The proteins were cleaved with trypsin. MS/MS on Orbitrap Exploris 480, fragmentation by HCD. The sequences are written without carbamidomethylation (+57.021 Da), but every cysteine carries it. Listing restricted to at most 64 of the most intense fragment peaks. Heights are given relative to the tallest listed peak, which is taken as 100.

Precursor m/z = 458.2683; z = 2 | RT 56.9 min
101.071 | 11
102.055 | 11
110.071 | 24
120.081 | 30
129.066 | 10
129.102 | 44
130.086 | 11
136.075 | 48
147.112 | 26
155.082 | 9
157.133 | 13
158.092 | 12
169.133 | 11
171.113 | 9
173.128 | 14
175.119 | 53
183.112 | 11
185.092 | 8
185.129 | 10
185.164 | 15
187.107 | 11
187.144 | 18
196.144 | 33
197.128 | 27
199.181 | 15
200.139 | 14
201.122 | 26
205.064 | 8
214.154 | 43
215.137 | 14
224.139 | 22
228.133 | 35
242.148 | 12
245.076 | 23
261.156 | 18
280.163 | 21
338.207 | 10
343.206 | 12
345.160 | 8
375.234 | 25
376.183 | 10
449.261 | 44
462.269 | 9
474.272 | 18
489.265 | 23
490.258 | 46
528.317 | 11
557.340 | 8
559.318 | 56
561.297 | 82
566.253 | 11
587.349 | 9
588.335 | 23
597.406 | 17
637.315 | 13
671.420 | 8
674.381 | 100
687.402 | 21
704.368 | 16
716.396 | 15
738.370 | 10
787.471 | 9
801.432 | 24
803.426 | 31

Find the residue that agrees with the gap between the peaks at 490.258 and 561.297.
The difference is 71.039, which corresponds to alanine (A), residue mass 71.037.

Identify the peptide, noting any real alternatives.
* QIIADVTR (0.99)

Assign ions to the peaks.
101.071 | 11 a1
102.055 | 11 unknown
110.071 | 24 unknown
120.081 | 30 unknown
129.066 | 10 unknown
129.102 | 44 unknown
130.086 | 11 unknown
136.075 | 48 unknown
147.112 | 26 unknown
155.082 | 9 unknown
157.133 | 13 unknown
158.092 | 12 y1-NH3
169.133 | 11 unknown
171.113 | 9 unknown
173.128 | 14 unknown
175.119 | 53 y1
183.112 | 11 unknown
185.092 | 8 unknown
185.129 | 10 unknown
185.164 | 15 unknown
187.107 | 11 unknown
187.144 | 18 unknown
196.144 | 33 unknown
197.128 | 27 unknown
199.181 | 15 unknown
200.139 | 14 unknown
201.122 | 26 unknown
205.064 | 8 unknown
214.154 | 43 a2
215.137 | 14 unknown
224.139 | 22 b2-H2O
228.133 | 35 unknown
242.148 | 12 b2
245.076 | 23 unknown
261.156 | 18 unknown
280.163 | 21 unknown
338.207 | 10 b3-NH3
343.206 | 12 unknown
345.160 | 8 unknown
375.234 | 25 y3
376.183 | 10 unknown
449.261 | 44 precursor-H2O^2
462.269 | 9 unknown
474.272 | 18 unknown
489.265 | 23 unknown
490.258 | 46 y4
528.317 | 11 unknown
557.340 | 8 unknown
559.318 | 56 unknown
561.297 | 82 y5
566.253 | 11 unknown
587.349 | 9 unknown
588.335 | 23 unknown
597.406 | 17 unknown
637.315 | 13 unknown
671.420 | 8 unknown
674.381 | 100 y6
687.402 | 21 unknown
704.368 | 16 unknown
716.396 | 15 unknown
738.370 | 10 unknown
787.471 | 9 y7
801.432 | 24 unknown
803.426 | 31 unknown

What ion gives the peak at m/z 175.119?
At m/z 175.119 the ion is y1, which denotes the last residue (R), charge 1+.